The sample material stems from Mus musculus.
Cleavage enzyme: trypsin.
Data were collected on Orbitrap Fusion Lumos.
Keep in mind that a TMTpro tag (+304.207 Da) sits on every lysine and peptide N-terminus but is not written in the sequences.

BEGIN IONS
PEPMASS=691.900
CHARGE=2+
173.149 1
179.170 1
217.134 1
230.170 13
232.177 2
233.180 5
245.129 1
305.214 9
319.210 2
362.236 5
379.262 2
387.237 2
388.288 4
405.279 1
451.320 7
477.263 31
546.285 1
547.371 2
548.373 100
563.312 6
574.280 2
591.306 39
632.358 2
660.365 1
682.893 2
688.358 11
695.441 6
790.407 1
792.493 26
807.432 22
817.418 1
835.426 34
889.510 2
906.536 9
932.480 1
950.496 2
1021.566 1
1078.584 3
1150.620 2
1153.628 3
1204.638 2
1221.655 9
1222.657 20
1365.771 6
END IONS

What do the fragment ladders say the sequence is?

Since the precursor at m/z 691.900 has charge 2+, its neutral mass is 1381.785 Da.

Series: y; read from: C-terminus; start: water plus a proton (19.018):
y1 451.320: +432.302 = K(+304.21)
y2 548.373: +97.053 = P
y3 695.441: +147.068 = F
y4 792.493: +97.052 = P
y5 906.536: +114.043 = N
y6 1021.566: +115.030 = D
Last y ion to MH+: 361.23 = G with the terminal +304.21

We read the b series from the N-terminus, starting from a proton (1.007):
b1 362.236: +361.229 = G with the terminal +304.21
b2 477.263: +115.027 = D
b3 591.306: +114.043 = N
b4 688.358: +97.052 = P
b5 835.426: +147.068 = F
b6 932.480: +97.054 = P
What remains between the final b ion and the whole peptide (MH+, less water)? 432.30 = K(+304.21)

Matched peptide: GDNPFPK. Calculated mass: 1381.785 Da.

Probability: 0.99
Explained peaks: {"y(1)": 451.320, "y(2)": 548.373, "y(3)": 695.441, "y(4)": 792.493, "y(5)": 906.536, "y(6)": 1021.566, "b(1)": 362.236, "b(2)": 477.263, "b(3)": 591.306, "b(4)": 688.358, "b(5)": 835.426, "b(6)": 932.480, "y(5)-NH3": 889.510, "b(3)-NH3": 574.280, "b(5)-H2O": 817.418, "a(3)": 563.312, "a(4)": 660.365, "a(5)": 807.432, "prec-H2O²⁺": 682.893, "internal PF-CO": 217.134, "internal PF": 245.129, "cleaved tag": 305.214}